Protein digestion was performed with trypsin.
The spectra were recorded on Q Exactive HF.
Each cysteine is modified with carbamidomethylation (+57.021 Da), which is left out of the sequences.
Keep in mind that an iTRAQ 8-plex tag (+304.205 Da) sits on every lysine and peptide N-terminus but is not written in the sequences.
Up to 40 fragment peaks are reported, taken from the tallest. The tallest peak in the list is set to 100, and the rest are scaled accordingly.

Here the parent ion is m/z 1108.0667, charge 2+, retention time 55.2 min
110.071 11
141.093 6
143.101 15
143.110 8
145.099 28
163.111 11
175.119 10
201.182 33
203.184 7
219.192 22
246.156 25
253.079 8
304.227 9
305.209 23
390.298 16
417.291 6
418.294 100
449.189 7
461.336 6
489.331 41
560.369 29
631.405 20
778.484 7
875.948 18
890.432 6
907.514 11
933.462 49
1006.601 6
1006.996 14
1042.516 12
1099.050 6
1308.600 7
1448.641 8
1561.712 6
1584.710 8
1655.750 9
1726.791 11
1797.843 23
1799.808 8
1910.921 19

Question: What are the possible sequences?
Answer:
  LAAAFEVSREEQDDFAL (confidence 0.99)

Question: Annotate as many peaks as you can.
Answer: 390.298 [a1], 418.294 [b1], 461.336 [a2], 489.331 [b2], 560.369 [b3], 631.405 [b4], 778.484 [b5], 875.948 [b13²⁺], 907.514 [b6], 933.462 [b14²⁺], 1006.601 [b7], 1006.996 [b15²⁺], 1042.516 [b16²⁺], 1099.050 [precursor-H2O²⁺], 1308.600 [y11], 1584.710 [y13], 1655.750 [y14], 1726.791 [y15], 1797.843 [y16]

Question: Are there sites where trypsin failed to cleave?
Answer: n = 1; after R9.

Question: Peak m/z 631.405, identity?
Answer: The m/z 631.405 peak is b4, meaning the first 4 residues (LAAA), charge 1+.

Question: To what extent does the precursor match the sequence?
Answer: +3.5 ppm, based on a calculated m/z of 1108.0628.